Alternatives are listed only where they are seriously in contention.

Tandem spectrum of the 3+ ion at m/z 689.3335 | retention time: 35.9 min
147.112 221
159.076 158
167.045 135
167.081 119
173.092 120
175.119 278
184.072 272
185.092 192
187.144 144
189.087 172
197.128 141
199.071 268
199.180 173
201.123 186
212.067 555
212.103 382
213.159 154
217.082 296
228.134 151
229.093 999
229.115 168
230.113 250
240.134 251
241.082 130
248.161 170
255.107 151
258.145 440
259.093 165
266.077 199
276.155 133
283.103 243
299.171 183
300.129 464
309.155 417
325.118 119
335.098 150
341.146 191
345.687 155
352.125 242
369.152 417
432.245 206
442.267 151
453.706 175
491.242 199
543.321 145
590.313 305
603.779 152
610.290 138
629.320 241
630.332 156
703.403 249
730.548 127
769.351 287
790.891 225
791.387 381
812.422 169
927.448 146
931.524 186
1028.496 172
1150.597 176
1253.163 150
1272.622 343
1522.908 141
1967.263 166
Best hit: NNASVPPNPFTDHATAGVEK
Confidence: 0.99
Modifications: none
Monoisotopic mass: 2064.9865 Da
Matched intensity: 43%
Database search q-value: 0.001
Source protein: Single-strand telomeric DNA-binding protein GBP2 (MMYC01_204957, A0A175W484)
Protein positions: 306-325
Species: Madurella mycetomatis
Observed mass: 2064.979 Da
Peak assignments:
y1: 147.112
y2: 276.155
y4: 432.245
y8: 812.422
y9: 927.448
y10: 1028.496
y12: 1272.622
y15^2+: 790.891
b2: 229.093
b3: 300.129
y2-H2O: 258.145
b2-NH3: 212.067
b3-NH3: 283.103
b4-H2O: 369.152
int(TAG-H2O): 212.103
int(AGV): 228.134
int(TAG): 230.113
int(PPN): 309.155
y15^2+ 13C: 791.387

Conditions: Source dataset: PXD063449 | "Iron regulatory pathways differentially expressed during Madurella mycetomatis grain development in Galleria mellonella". The sample under study is from Madurella mycetomatis. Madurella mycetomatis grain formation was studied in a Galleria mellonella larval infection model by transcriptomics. Conditions of this sample: strain: MM55; material: mycelia; treatment: iron limitation; time: 7 days; medium: iron-deplete yeast nitrogen base with glucose and glutamine, pH 6.5; extract: SDS lysate, FASP tryptic digest. Protease: trypsin. The instrument was Q Exactive, and the fragmentation method was HCD.